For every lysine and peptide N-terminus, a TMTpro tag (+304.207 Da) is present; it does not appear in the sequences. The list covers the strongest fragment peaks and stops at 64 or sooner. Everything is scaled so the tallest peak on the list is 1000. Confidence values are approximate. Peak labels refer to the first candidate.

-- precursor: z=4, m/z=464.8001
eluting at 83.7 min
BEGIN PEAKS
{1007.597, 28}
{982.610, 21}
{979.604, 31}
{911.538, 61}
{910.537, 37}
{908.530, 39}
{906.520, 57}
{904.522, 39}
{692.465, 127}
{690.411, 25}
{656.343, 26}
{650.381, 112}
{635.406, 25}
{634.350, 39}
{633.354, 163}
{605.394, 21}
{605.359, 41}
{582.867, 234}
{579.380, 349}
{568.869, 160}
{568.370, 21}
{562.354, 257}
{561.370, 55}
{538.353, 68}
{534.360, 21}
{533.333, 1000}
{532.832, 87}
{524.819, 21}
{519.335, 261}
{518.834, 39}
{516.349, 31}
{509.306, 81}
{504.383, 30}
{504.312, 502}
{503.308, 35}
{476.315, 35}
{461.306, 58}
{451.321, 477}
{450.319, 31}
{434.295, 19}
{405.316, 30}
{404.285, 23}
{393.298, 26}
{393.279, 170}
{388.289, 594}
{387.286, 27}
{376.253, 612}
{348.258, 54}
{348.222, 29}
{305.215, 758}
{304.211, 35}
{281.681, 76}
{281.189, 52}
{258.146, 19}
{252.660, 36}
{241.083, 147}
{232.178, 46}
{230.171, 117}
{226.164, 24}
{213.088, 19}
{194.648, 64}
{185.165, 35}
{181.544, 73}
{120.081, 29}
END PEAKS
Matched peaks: y1+ 451.321, y1++ 226.164, y2+ 579.380, y3+ 692.465, b1+ 376.253, b2+ 504.312, b3+ 633.354, b4++ 533.333, b5++ 582.867, y1-NH3+ 434.295, y2-H2O+ 561.370, y2-NH3+ 562.354, y2-NH3++ 281.681, b4-NH3++ 524.819, a1+ 348.258, a2+ 476.315, a3+ 605.359, int(QEK) 690.411, intact tag 305.215
Likeliest peptide: AQEKVLQK
Confidence in the match: 0.99
Runners-up: none found
Modifications: only the fixed ones
Elemental formula: C65[13C]21H149N15[15N]6O22
Cleavages seen: 7 of 7
Observed mass: 1855.171 Da

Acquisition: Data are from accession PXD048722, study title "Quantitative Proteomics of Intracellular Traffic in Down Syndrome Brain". Material from Mus musculus was analysed. Conditions of this sample: strain: Ts65Dn x B6C3F1 offspring; material: cerebral cortex synaptic fraction; extract: Triton-insoluble synaptic fraction. The digesting enzyme was trypsin. Instrument = Orbitrap Fusion.